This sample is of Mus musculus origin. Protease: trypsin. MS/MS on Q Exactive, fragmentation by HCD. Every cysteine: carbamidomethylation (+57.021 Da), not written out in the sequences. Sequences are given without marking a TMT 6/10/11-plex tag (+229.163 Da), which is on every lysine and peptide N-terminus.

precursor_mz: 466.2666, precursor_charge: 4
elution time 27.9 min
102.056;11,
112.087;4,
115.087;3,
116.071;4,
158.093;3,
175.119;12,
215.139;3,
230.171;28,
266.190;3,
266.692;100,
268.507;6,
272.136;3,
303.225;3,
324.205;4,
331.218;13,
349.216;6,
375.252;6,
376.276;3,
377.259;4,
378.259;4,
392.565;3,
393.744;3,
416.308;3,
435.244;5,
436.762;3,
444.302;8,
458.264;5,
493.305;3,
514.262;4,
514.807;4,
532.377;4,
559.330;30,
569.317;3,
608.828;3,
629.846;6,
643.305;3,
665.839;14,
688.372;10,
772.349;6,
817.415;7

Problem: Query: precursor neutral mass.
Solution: 1861.037 Da = 4 × (m/z − 1.00728).

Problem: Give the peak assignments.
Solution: 266.692 (y2^2) | 559.330 (b3) | 230.171 (intact tag) | 665.839 (b9^2) | 331.218 (b1) | 175.119 (y1) | 102.056 (Imm-E) | 688.372 (b4) | 444.302 (b2) | 817.415 (b5) | 349.216 (y6^3) | 268.507 (y4^3) | 435.244 (y8^3) | 458.264 (y5-NH3^2) | 514.262 (int(LERD)) | 514.807 (y6-NH3^2) | 112.087 (Imm-R-NH3) | 532.377 (y2) | 324.205 (y3^2) | 303.225 (a1) | 158.093 (y1-NH3) | 272.136 (int(RD)) | 416.308 (a2) | 393.744 (y4-NH3^2)

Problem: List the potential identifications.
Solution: {"TIDEELERDKR": 0.99}

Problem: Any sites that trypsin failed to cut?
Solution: 2, on the C-terminal side of R8 and K10.

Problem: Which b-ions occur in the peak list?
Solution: b1, b2, b3, b4, b5 and b9.

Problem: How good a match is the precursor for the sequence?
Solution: Calculated m/z 466.2650 implies an error of +3.3 ppm.